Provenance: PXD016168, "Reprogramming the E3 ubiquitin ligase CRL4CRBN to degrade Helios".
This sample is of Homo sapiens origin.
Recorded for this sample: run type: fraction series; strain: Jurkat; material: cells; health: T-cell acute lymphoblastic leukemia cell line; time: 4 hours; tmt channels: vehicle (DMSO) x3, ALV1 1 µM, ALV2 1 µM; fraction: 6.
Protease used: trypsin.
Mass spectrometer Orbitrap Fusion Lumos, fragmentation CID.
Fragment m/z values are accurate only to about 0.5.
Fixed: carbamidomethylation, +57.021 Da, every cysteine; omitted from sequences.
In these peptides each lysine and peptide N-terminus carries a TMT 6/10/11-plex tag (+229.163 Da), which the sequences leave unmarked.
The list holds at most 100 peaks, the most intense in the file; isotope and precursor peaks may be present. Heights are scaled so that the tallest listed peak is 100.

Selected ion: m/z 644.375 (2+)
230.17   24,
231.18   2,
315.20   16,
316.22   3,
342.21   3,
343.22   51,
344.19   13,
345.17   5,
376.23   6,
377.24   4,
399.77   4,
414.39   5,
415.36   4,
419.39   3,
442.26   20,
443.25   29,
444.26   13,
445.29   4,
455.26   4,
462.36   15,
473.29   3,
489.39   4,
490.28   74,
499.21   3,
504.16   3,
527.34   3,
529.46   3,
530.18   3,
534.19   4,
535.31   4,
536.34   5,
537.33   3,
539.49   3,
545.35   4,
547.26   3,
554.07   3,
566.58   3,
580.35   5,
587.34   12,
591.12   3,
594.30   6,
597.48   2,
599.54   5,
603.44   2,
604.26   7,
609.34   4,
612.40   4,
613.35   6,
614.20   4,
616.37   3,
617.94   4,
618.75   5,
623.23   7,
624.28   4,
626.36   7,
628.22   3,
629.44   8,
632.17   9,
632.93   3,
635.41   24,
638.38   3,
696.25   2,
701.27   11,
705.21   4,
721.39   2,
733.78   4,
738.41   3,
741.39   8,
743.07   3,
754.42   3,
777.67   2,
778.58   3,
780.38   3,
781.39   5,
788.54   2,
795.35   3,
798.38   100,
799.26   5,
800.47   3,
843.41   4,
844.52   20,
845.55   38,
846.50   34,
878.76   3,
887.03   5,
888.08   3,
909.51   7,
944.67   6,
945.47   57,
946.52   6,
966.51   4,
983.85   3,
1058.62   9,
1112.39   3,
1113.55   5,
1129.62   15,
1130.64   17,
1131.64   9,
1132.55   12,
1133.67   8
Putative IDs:
1. LFPPGPAGFR, high, 99%
Molecular formula: C60[13C]4H95N14[15N]O13; Monoisotopic mass: 1286.7338 Da; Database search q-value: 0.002; From protein: Zinc finger protein 318 (ZNF318, Q5VUA4); Position in protein: 98-107; Precursor neutral mass: 1286.735 Da; Residues the ladder does not order: P6-A7
What each peak is: y5+ = 547.26 | y6+ = 604.26 | y7+ = 701.27 | y8+ = 798.38 | y9+ = 945.47 | b1+ = 343.22 | b2+ = 490.28 | b3+ = 587.34 | b5+ = 741.39 | b7+ = 909.51 | b8+ = 966.51 | b9+ = 1113.55 | y5-NH3+ = 530.18 | y8-NH3+ = 781.39 | a1+ = 315.20 | a2+ = 462.36 | p-H2O++ = 635.41 | y8+ iso1 = 799.26 | y9+ iso1 = 946.52